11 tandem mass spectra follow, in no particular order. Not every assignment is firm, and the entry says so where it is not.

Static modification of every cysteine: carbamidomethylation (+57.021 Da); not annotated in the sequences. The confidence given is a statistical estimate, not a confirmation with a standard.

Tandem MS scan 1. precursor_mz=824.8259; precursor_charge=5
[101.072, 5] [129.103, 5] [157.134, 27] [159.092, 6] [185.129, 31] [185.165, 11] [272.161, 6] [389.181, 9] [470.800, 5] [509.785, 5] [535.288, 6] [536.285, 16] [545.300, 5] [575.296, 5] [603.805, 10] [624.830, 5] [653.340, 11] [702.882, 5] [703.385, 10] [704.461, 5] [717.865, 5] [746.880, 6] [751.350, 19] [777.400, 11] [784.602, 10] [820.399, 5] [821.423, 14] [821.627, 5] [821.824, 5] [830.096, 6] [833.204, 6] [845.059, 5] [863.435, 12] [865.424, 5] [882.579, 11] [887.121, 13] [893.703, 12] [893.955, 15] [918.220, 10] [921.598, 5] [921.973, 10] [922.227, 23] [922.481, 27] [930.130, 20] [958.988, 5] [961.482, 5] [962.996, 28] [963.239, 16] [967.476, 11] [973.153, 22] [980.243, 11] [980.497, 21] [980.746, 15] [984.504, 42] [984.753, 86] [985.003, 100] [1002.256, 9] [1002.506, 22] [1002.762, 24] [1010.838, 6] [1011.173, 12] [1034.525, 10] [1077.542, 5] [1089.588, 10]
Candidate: LASYLDKVQALEEANNDLENKIQDWYDKKGPAAIQK as its M+1 isotope
Match confidence: unlikely
Lower-ranked matches: LASYLDKVQALEEANNDLEN[Deamidated]KIQDWYDKKGPAAIQK (unlikely); LASYLDKVQALEEANN[Deamidated]DLENKIQDWYDKKGPAAIQK (unlikely); LASYLDKVQALEEAN[Deamidated]NDLENKIQDWYDKKGPAAIQK (unlikely)
Explained peaks (first sequence):
185.13	b2
157.13	a2
973.15	y25 3+
930.13	y24 3+
536.29	b10-H2O 2+
887.12	y23 3+
863.44	y22 3+
1011.17	y26 3+ 13C
1034.53	y27 3+
1089.59	b10
703.39	y12 2+ 13C
272.16	b3
159.09	imm W
1010.84	y26 3+
535.29	internal-YDKK
470.80	y9 2+
545.30	b10 2+
509.79	b9 2+
129.10	y1-H2O
101.07	imm Q
702.88	y12 2+

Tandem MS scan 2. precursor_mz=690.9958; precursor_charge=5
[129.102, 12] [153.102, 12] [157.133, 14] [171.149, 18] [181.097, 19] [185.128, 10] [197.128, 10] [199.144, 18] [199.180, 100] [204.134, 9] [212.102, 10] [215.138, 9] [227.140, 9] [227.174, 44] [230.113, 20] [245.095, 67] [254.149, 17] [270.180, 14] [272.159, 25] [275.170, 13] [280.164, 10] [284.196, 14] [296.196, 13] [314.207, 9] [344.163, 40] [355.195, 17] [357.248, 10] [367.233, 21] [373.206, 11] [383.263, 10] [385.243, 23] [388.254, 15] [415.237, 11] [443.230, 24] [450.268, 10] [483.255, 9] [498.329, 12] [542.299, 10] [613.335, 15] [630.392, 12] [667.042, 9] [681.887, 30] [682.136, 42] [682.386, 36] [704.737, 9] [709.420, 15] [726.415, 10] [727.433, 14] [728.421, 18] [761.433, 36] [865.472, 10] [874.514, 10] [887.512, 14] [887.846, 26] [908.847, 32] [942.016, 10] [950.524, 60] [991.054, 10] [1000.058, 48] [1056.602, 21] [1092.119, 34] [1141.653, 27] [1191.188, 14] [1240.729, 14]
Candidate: ILSAITQPM[Oxidation]VVVAIVGLYRTGKSYLMNKLAGK
Match confidence: confident
Explained peaks:
199.18	a2
245.10	internal-PM[Oxidation]
950.52	y17 2+
1000.06	y18 2+
227.17	b2
344.16	internal-PM[Oxidation]V
761.43	y7
1092.12	y20 2+
908.85	y25 3+
1141.65	y21 2+
272.16	internal-LSA
443.23	internal-PM[Oxidation]VV
385.24	b4
367.23	b4-H2O
1056.60	y19 2+
230.11	internal-TQ
199.14	internal-VV
171.15	internal-VV-CO
728.42	y20 3+
254.15	internal-LSA-H2O
709.42	b7-H2O
388.25	y4
613.34	internal-PM[Oxidation]VVVA
157.13	internal-AI-CO
727.43	b7
284.20	internal-VAI
1191.19	y22 2+
1240.73	y23 2+
270.18	internal-VVA
275.17	y3
296.20	b3-H2O
630.39	y6
498.33	b5
129.10	y1-H2O
373.21	internal-SAIT
942.02	y17-NH3 2+
357.25	a4
991.05	y18-H2O 2+
865.47	y15 2+
185.13	internal-AI
383.26	internal-VVAI
212.10	internal-TQ-H2O
542.30	internal-PM[Oxidation]VVV
874.51	y8
197.13	internal-IT-H2O
667.04	y18 3+
215.14	internal-IT
704.74	y19 3+
204.13	y2
314.21	b3

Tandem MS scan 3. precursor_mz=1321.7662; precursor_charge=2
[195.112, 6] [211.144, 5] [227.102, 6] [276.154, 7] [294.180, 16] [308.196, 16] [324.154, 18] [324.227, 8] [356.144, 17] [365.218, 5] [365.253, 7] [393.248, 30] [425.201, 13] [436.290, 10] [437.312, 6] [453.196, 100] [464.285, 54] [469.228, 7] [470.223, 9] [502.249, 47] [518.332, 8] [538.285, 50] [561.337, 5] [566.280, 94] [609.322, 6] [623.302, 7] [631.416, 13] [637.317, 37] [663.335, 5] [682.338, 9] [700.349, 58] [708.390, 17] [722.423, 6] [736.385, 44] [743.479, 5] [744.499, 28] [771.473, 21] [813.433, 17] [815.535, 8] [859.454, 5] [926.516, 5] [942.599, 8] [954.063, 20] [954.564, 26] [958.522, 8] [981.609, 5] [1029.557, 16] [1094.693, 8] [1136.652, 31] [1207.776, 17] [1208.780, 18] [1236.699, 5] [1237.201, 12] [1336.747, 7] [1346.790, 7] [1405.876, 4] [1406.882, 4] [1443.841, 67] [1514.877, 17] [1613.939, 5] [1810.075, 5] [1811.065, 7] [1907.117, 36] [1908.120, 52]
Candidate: AVPPEEIPPVVAPPIPLLLPTPEEK
Match confidence: probable
Explained peaks:
453.20	internal-PPEE
566.28	internal-PPEEI
1443.84	y13
700.35	y6
464.29	internal-PPVVA
1908.12	y18 13C
502.25	y4
736.39	b7
1907.12	y18
1136.65	y10
393.25	internal-PPVV
954.56	y18 2+ 13C
954.06	y18 2+
324.15	internal-PPE
708.39	a7
356.14	internal-PEE
813.43	y7
1514.88	y14
1029.56	b10
294.18	internal-VPP
308.20	internal-IPP
631.42	internal-PPIPLL
425.20	internal-PTPE
1237.20	y23 2+ 13C
682.34	y6-H2O
324.23	internal-IPL
518.33	internal-PPIPL
469.23	internal-PEEI
623.30	b6
276.15	y2
1346.79	y12
1811.07	y17 13C
722.42	y13 2+
437.31	internal-IPLL
1613.94	y15
1810.08	y17
1236.70	y23 2+
926.52	y8
561.34	internal-PPVVAP
663.34	internal-PPEEIP
365.22	b4

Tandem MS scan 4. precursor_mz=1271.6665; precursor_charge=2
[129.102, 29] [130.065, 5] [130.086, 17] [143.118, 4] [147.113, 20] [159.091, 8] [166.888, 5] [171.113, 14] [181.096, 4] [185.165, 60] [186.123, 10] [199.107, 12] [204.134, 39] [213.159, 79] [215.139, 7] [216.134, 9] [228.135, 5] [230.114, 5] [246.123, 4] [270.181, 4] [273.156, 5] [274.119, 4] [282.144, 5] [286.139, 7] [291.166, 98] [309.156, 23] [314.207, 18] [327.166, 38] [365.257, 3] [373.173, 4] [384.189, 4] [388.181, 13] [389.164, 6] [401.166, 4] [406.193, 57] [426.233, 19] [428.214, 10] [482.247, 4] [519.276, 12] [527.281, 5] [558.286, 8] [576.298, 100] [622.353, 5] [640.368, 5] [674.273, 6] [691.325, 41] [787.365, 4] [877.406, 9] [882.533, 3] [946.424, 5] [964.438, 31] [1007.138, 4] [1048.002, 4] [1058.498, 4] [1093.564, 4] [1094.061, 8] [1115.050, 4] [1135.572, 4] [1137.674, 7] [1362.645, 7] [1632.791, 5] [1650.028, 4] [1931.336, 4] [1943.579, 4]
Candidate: VLTPTQVK[Carbamyl]NRPTSISWDGLDSGK
Match confidence: probable
Lower-ranked matches: [Carbamyl]-VLTPTQVKNRPTSISWDGLDSGK (unlikely)
The peaks do not settle the modification site.
Explained peaks (first sequence):
576.30	y6
291.17	y3
213.16	b2
185.17	a2
406.19	y4
691.33	y7
204.13	y2
327.17	internal-PTQ
964.44	y9
129.10	y1-H2O
309.16	internal-PTQ-H2O
147.11	y1
426.23	internal-PTQV
314.21	b3
130.09	y1-NH3
171.11	internal-GL
388.18	y4-H2O
519.28	y5
199.11	internal-TP
186.12	y2-H2O
428.21	internal-TPTQ
877.41	y8
558.29	y6-H2O
159.09	imm W
1362.65	y13
286.14	internal-PTS
215.14	internal-LT
389.16	y4-NH3
228.14	internal-QV
622.35	b6-H2O
273.16	y3-H2O
946.42	y9-H2O
230.11	internal-TQ
640.37	b6
1632.79	y15
143.12	internal-GL-CO
401.17	internal-DGLD
181.10	internal-TP-H2O
373.17	internal-GLDS
274.12	internal-SW
246.12	internal-SW-CO

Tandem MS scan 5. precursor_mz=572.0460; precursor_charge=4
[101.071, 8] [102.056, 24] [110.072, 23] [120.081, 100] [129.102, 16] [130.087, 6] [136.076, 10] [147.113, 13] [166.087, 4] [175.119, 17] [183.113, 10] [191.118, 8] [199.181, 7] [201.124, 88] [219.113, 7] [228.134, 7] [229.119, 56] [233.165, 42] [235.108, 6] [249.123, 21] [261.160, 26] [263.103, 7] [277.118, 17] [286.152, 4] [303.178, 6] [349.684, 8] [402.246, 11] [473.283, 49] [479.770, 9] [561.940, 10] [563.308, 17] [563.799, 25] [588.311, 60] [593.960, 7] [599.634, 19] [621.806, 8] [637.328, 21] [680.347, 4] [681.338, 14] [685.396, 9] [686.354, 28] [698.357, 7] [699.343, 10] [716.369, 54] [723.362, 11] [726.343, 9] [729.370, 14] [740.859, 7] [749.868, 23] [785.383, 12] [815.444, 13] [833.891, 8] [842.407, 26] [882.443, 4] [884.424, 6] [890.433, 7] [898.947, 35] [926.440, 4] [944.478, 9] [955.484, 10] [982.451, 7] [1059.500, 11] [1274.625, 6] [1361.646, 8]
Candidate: VEFLLNAHSSKDEVQN[Deamidated]AVQR
Match confidence: confident
Explained peaks:
120.08	imm F
201.12	a2
588.31	y5
229.12	b2
716.37	y6
473.28	y4
233.17	internal-FL-CO
898.95	y16 2+
686.35	y18 3+
261.16	internal-FL
842.41	y15 2+
102.06	imm E
110.07	imm H
749.87	y13 2+
637.33	y17 3+
249.12	internal-EF-CO
599.63	y16 3+
277.12	internal-EF
175.12	y1
729.37	y19 3+
681.34	y12 2+
815.44	y7
785.38	y14 2+
1059.50	y9
402.25	y3
699.34	y6-NH3
561.94	y15 3+
955.48	y17 2+
944.48	y8
833.89	y15-NH3 2+
101.07	imm Q
890.43	y16-NH3 2+
228.13	internal-LN
740.86	y13-H2O 2+
303.18	y2
1274.63	y11
286.15	y2-NH3

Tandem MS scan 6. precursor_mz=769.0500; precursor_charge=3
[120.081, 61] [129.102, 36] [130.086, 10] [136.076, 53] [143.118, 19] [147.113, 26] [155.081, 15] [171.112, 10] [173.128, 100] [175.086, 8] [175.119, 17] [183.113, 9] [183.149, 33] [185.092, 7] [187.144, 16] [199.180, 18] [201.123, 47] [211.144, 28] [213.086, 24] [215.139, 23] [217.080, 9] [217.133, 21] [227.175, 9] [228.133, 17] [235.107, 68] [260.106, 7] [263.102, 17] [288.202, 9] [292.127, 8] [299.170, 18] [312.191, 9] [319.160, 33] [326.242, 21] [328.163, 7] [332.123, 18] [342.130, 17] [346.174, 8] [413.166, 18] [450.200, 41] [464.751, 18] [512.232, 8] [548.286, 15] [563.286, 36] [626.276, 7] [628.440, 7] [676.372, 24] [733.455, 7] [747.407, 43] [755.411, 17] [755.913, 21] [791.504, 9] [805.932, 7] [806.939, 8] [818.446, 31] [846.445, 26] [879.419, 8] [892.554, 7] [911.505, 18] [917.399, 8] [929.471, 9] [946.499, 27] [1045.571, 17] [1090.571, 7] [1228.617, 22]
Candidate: SIN[Deamidated]PDEAVAYGAAVQAAILMGDK
Match confidence: likely
Lower-ranked matches: SINPDEAVAYGAAVQAAILMGDK as its M+1 isotope (unlikely)
Either deamidation, or the instrument picked a heavier isotope.
Explained peaks (first sequence):
173.13	a2
136.08	imm Y
201.12	b2
747.41	y7
450.20	y4
563.29	y5
129.10	y1-H2O
319.16	y3
818.45	y8
946.50	y9
147.11	y1
676.37	y6
299.17	internal-AVQ
413.17	internal-PDEA
464.75	y9-H2O 2+
1045.57	y10
342.13	internal-PDE
130.09	y1-NH3
929.47	y9-NH3
183.11	b2-H2O
292.13	internal-AYG
512.23	internal-PDEAV

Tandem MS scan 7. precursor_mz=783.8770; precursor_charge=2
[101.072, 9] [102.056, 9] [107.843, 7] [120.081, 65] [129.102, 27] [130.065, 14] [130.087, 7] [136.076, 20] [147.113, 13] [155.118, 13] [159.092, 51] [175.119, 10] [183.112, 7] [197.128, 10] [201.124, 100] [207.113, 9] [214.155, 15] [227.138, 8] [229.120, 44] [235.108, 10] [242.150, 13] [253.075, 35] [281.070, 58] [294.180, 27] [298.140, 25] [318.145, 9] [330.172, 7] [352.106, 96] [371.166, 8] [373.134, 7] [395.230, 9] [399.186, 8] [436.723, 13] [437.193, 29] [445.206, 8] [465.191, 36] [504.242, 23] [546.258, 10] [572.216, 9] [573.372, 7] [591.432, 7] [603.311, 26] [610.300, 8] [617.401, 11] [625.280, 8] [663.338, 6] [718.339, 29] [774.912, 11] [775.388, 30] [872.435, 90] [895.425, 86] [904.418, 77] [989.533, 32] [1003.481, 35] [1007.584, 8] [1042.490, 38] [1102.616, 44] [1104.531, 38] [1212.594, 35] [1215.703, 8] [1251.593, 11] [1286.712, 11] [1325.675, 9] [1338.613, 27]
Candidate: N[Deamidated]ISFTVWDVGGQDK
Match confidence: confident
Explained peaks:
201.12	a2
904.42	y8
120.08	imm F
159.09	imm W
229.12	b2
1104.53	y10
1003.48	y9
718.34	y7
129.10	y1-H2O
603.31	y6
298.14	b3-H2O
504.24	y5
147.11	y1
1251.59	y11
546.26	b5-H2O
101.07	imm Q
445.21	b4-H2O
130.09	y1-NH3
663.34	b6

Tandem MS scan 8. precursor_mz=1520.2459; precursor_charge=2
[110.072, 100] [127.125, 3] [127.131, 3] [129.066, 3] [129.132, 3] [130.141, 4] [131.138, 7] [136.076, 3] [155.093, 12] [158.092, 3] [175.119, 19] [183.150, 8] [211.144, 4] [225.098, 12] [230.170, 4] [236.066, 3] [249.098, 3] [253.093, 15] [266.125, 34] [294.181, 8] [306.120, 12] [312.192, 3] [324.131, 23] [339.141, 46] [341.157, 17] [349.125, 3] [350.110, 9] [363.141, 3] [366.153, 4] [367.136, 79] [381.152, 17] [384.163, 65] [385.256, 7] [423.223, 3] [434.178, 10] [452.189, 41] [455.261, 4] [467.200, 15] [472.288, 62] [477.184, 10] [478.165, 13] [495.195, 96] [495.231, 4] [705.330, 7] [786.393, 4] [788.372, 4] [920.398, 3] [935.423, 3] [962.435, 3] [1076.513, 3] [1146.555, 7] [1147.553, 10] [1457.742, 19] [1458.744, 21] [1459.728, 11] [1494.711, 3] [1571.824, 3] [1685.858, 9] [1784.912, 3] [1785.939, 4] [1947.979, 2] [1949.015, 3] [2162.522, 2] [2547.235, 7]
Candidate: [Carbamyl]-ADHQPLTEASYVNLPTIALCNTDSPLR
Match confidence: probable
Explained peaks:
110.07	imm H
495.20	b4
367.14	b3
472.29	y4
339.14	a3
266.13	internal-HQ
1458.74	y13 13C
175.12	y1
1457.74	y13
381.15	internal-DHQ
467.20	a4
253.09	internal-DH
478.17	b4-NH3
225.10	internal-DH-CO
477.18	b4-H2O
183.15	internal-PL-CO
294.18	internal-PLT-H2O
385.26	y3
705.33	b6
1146.56	y10
211.14	internal-PL
788.37	b7-H2O
455.26	y4-NH3
136.08	imm Y
349.13	b3-H2O
312.19	internal-PLT
935.42	b8
158.09	y1-NH3
962.44	y8

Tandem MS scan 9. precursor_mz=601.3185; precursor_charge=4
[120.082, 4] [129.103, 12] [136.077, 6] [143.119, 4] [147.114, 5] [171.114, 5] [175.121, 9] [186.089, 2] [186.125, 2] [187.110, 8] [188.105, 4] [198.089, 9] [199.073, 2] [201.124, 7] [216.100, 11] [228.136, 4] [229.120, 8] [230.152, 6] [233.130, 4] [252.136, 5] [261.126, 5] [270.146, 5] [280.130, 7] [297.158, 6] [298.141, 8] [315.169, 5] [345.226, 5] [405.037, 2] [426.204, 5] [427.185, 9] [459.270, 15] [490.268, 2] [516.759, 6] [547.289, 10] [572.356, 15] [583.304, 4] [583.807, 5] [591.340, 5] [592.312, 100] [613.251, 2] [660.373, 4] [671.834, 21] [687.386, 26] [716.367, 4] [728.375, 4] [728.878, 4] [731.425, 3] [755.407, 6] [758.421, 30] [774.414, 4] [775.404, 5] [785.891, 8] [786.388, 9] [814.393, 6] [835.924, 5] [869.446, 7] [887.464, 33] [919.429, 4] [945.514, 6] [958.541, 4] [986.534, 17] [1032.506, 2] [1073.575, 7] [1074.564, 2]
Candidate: LKYEN[Deamidated]ELALRQGVEADINGLR
Match confidence: possible
Lower-ranked matches: LKYENELALRQ[Deamidated]GVEADINGLR (unlikely); LKYENELALRQGVEADINGLR as its M+1 isotope (unlikely)
Explained peaks (first sequence):
887.46	y8
758.42	y7
687.39	y6
986.53	y9
572.36	y5
459.27	y4
175.12	y1
869.45	y8-H2O
136.08	imm Y
345.23	y3

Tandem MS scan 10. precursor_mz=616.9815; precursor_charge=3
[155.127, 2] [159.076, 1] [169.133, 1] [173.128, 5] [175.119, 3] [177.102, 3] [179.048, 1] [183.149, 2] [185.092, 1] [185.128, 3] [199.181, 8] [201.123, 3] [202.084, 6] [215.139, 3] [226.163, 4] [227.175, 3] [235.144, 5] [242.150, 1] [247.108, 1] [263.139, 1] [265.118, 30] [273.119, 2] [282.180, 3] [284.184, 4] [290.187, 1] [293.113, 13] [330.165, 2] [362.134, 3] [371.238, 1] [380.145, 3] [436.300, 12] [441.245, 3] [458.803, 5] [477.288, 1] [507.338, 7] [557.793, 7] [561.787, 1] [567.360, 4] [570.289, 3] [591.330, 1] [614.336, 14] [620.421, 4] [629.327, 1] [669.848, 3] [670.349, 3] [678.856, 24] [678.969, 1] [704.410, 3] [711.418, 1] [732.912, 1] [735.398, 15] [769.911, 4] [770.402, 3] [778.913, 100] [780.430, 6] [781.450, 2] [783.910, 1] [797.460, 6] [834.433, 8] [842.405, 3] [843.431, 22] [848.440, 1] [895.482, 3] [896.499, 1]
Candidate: YESLELCRPVLQ[Deamidated]QGR
Match confidence: possible
Lower-ranked matches: YESLELCRPVLQQ[Deamidated]GR (possible)
The peaks do not settle the modification site.
Explained peaks (first sequence):
778.91	y13 2+
265.12	a2
678.86	y11 2+
843.43	y14 2+
735.40	y12 2+
614.34	y10 2+
293.11	b2
834.43	y14-H2O 2+
557.79	y9 2+
173.13	internal-SL-CO
769.91	y13-H2O 2+
362.13	b3-H2O
380.15	b3
175.12	y1
201.12	internal-SL
670.35	y11-NH3 2+
669.85	y11-H2O 2+
770.40	y13-NH3 2+
330.17	internal-ESL

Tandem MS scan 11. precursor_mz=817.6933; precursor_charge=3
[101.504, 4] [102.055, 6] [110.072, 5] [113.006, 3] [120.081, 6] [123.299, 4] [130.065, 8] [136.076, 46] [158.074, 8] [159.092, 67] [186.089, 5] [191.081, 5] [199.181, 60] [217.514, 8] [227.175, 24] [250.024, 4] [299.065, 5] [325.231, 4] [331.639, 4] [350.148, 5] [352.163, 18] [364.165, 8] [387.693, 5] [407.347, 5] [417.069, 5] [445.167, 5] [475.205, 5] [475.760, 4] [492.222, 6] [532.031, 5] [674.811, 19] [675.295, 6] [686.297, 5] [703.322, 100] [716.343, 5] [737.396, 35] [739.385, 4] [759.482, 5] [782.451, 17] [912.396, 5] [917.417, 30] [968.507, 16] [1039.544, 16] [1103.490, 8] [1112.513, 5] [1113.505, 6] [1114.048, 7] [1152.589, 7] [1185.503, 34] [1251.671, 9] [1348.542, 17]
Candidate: FCHPELKSGEYWVDPNQGCK
Match confidence: probable
Explained peaks:
703.32	y6
159.09	imm W
136.08	imm Y
917.42	y8
674.81	b11 2+
352.16	y6 2+
364.17	y3
1103.49	y9
102.06	imm E
120.08	imm F
492.22	y4
186.09	internal-QG
350.15	internal-YW
686.30	y6-NH3
475.21	y4-NH3
445.17	b3
110.07	imm H

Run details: Sampled organism(s): Homo sapiens. Enzyme used for proteolysis: trypsin. Precursor fragmentation: HCD.